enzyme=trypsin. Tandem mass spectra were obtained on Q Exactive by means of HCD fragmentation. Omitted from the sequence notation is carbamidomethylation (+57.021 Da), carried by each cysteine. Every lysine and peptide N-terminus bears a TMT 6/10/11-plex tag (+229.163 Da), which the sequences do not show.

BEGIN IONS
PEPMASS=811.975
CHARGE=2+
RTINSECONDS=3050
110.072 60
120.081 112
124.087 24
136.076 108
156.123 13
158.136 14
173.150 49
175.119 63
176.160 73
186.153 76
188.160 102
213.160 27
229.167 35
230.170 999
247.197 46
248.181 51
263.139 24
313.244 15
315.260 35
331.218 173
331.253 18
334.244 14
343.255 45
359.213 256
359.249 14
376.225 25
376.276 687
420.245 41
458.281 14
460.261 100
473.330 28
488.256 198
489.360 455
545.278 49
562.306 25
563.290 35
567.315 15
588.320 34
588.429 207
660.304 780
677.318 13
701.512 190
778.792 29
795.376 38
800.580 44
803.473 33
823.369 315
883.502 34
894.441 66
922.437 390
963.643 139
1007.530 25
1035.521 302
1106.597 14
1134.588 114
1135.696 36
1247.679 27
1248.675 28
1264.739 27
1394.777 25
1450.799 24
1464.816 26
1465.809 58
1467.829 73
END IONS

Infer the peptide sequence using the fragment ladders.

The precursor m/z of 811.975 at charge 2+ translates to a neutral mass of 1621.935 Da.

y ladder (C-terminus first), start = water + proton (19.018):
y1 376.276: +357.258 = K(+229.16)
y2 489.360: +113.084 = L/I
y3 588.429: +99.069 = V
y4 701.512: +113.083 = L/I
y5 800.580: +99.068 = V
y6 963.643: +163.063 = Y
y8 1135.696: +172.053 = possibly D + G
y9 1264.739: +129.043 = E
Last y -> MH+ (whole peptide): 358.20 = E with the terminal +229.16

For the b series, read from the N-terminus and start from a proton (1.007):
b1 359.213: +358.206 = E with the terminal +229.16
b2 488.256: +129.043 = E
b3 545.278: +57.022 = G
b4 660.304: +115.026 = D
b5 823.369: +163.065 = Y
b6 922.437: +99.068 = V
b7 1035.521: +113.084 = L/I
b8 1134.588: +99.067 = V
b9 1247.679: +113.091 = L/I
From the last b ion up to MH+ less water: 357.25 = K(+229.16)

The match is the peptide EEGDYVLVLK. Its calculated mass is 1621.933 Da. The masses do not tell L from I, so that choice is not read from the ladders.

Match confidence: confident, 99%
Peak labels: 230.170: intact tag; 660.304: b4; 376.276: y1; 489.360: y2; 922.437: b6; 823.369: b5; 1035.521: b7; 359.213: b1; 588.429: y3; 488.256: b2; 701.512: y4; 331.218: a1; 963.643: y6; 1134.588: b8; 136.076: Y immonium; 460.261: a2; 894.441: a6; 545.278: b3; 800.580: y5; 795.376: a5; 1135.696: y8; 1248.675: b9 M+1; 1247.679: b9; 213.160: int(VL); 1264.739: y9; 1007.530: a7; 376.225: int(YVL); 263.139: int(YV); 1106.597: a8; 359.249: y1-NH3